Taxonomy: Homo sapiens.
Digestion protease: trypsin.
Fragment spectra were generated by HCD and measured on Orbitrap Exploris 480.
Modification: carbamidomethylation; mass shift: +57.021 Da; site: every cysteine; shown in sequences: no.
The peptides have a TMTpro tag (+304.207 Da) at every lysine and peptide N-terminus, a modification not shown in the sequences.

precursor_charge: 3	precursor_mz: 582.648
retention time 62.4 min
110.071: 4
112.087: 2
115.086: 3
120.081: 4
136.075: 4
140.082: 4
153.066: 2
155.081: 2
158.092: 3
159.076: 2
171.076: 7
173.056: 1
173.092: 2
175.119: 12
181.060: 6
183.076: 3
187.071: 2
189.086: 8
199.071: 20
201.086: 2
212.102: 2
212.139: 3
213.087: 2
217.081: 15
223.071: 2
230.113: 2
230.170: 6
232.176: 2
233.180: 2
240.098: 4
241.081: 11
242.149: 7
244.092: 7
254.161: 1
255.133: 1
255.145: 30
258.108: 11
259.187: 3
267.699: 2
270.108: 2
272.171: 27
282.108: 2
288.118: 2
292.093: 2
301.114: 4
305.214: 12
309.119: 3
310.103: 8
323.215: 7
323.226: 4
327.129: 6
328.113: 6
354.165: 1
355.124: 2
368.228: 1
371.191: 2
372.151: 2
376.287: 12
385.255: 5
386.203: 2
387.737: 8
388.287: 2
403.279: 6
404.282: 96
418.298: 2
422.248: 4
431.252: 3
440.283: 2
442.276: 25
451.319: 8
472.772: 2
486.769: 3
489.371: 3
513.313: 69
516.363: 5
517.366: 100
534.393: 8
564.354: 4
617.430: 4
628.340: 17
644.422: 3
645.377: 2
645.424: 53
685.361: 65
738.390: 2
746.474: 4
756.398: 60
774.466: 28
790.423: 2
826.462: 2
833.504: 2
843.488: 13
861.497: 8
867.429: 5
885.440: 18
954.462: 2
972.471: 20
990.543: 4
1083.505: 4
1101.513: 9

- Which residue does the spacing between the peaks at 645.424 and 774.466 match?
  The gap amounts to 129.042; the matching residue is glutamate (E) at residue mass 129.043.

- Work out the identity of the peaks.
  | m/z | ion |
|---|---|
| 112.087 | imm. R-NH3 |
| 158.092 | y1-NH3 |
| 159.076 | int DA-CO |
| 173.056 | int GD |
| 173.092 | int EA-CO |
| 175.119 | y1 |
| 183.076 | int EA-H2O |
| 187.071 | int DA |
| 189.086 | int ES-CO |
| 199.071 | int ES-H2O |
| 201.086 | int EA |
| 217.081 | int ES |
| 230.113 | int QE-CO |
| 240.098 | int QE-H2O |
| 242.149 | int IQ |
| 244.092 | int AGD |
| 254.161 | y2-H2O |
| 255.145 | y2-NH3 |
| 258.108 | int QE |
| 270.108 | int SEA-H2O |
| 272.171 | y2 |
| 288.118 | int SEA |
| 301.114 | int GDAG |
| 305.214 | intact tag |
| 368.228 | y3-NH3 |
| 371.191 | int IQE |
| 376.287 | a1 |
| 385.255 | y3 |
| 404.282 | b1 |
| 442.276 | y4 |
| 489.371 | a2 |
| 513.313 | y5 |
| 517.366 | b2 |
| 617.430 | a3 |
| 628.340 | y6 |
| 645.424 | b3 |
| 685.361 | y7 |
| 738.390 | y8-H2O |
| 746.474 | a4 |
| 756.398 | y8 |
| 774.466 | b4 |
| 833.504 | a5 |
| 843.488 | b5-H2O |
| 861.497 | b5 |
| 867.429 | y9-H2O |
| 885.440 | y9 |
| 954.462 | y10-H2O |
| 972.471 | y10 |
| 990.543 | b6 |
| 1083.505 | y11-H2O |
| 1101.513 | y11 |

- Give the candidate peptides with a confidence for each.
  - VIQESEAGDAGLPR (confidence 99%)

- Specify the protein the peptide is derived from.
  Synaptopodin-2 (SYNPO2, Q9UMS6), residues 270 to 283.

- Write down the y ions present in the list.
  y1, y2, y3, y4, y5, y6, y7, y8, y9, y10 and y11.